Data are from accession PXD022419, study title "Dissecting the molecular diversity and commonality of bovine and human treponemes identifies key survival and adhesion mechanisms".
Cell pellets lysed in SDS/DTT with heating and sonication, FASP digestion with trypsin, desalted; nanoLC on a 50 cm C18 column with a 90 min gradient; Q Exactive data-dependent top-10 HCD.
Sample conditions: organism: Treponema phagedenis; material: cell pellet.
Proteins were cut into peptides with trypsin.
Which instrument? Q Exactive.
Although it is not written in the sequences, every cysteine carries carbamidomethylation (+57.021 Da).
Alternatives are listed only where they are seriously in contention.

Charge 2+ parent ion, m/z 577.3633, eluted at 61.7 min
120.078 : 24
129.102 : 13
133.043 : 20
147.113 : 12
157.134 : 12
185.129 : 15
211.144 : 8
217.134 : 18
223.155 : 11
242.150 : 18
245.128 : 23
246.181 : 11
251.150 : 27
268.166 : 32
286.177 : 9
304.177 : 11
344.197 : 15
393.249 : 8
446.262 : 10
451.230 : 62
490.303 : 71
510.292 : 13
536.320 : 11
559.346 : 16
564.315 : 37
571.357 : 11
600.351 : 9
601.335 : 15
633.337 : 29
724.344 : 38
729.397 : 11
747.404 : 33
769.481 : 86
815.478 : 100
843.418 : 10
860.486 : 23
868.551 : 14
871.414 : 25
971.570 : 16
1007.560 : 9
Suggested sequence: ATIVPIIGELK
Certainty: 0.98
Modified residues: none | Precursor error: +0.2 ppm | Explained intensity: 20% | Cleavages seen: 5 of 10 | Neutral mass: 1152.712 Da | Residues whose order the peaks leave open: A1-I3, P5-I6, G8-L10
Peaks accounted for:
120.078 : 24 "unassigned"
129.102 : 13 "y_1-H2O"
133.043 : 20 "unassigned"
147.113 : 12 "y_1"
157.134 : 12 "unassigned"
185.129 : 15 "unassigned"
211.144 : 8 "unassigned"
217.134 : 18 "unassigned"
223.155 : 11 "unassigned"
242.150 : 18 "unassigned"
245.128 : 23 "unassigned"
246.181 : 11 "unassigned"
251.150 : 27 "unassigned"
268.166 : 32 "b_3-H2O"
286.177 : 9 "b_3"
304.177 : 11 "unassigned"
344.197 : 15 "unassigned"
393.249 : 8 "unassigned"
446.262 : 10 "y_4"
451.230 : 62 "unassigned"
490.303 : 71 "unassigned"
510.292 : 13 "unassigned"
536.320 : 11 "unassigned"
559.346 : 16 "y_5"
564.315 : 37 "unassigned"
571.357 : 11 "unassigned"
600.351 : 9 "unassigned"
601.335 : 15 "unassigned"
633.337 : 29 "unassigned"
724.344 : 38 "unassigned"
729.397 : 11 "unassigned"
747.404 : 33 "unassigned"
769.481 : 86 "y_7"
815.478 : 100 "unassigned"
843.418 : 10 "unassigned"
860.486 : 23 "unassigned"
868.551 : 14 "y_8"
871.414 : 25 "unassigned"
971.570 : 16 "unassigned"
1007.560 : 9 "unassigned"
Apparently also in the isolation window: HLAEICFLEQPFVK/3 at m/z 577.64, with 246.181 is y_2, 251.150 is b_2, 393.249 is y_3, 451.230 is b_4, 490.303 is y_4, 564.315 is b_5, 724.344 is b_6, 747.404 is y_6, 860.486 is y_7, 871.414 is b_7, 1007.560 is y_8